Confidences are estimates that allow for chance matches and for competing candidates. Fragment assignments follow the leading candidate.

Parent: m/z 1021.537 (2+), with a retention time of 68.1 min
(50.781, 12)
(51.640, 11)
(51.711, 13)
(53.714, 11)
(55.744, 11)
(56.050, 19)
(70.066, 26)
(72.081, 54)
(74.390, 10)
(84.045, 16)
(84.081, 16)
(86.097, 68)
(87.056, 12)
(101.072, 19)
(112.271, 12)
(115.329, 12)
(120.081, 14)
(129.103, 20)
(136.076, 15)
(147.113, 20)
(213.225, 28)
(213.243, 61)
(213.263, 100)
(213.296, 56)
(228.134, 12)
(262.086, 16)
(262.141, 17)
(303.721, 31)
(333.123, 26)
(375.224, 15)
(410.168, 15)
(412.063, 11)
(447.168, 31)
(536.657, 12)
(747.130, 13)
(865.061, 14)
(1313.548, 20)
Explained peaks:
immonium P	70.066
immonium V	72.081
immonium Q-NH3	84.045
immonium K-NH3	84.081
immonium L/I	86.097
a1	87.056
immonium Q	101.072
y1-H2O	129.103
y1	147.113
GLG internal	228.134
y2	262.141
b3	333.123
y3	375.224
b4	447.168
Likeliest peptide: NAM(+15.99)NIDGLGPQIVSQLLDK, highly likely
PTMs: oxidation on M3 | Formula: C87H148N24O30S | Theoretical neutral mass: 2041.0514 Da | Cleavages seen: 5 of 18 | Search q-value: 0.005 | Protein match: DNA ligase (ligA, A0ABM9MZ02) | Residues: 452-470 | Taxon: Fructobacillus tropaeoli

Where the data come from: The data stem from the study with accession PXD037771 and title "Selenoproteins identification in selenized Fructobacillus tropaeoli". The sample under study is from Fructobacillus tropaeoli. Recorded for this sample: strain: CRL 2034; material: cell-free extract; medium: MRSf; time: 24 h growth; extract: size-exclusion chromatography selenium peak fraction, trypsin digest. Proteins were subjected to digestion with trypsin. Mass spectrometer: Q Exactive HF. Fragmentation method: HCD.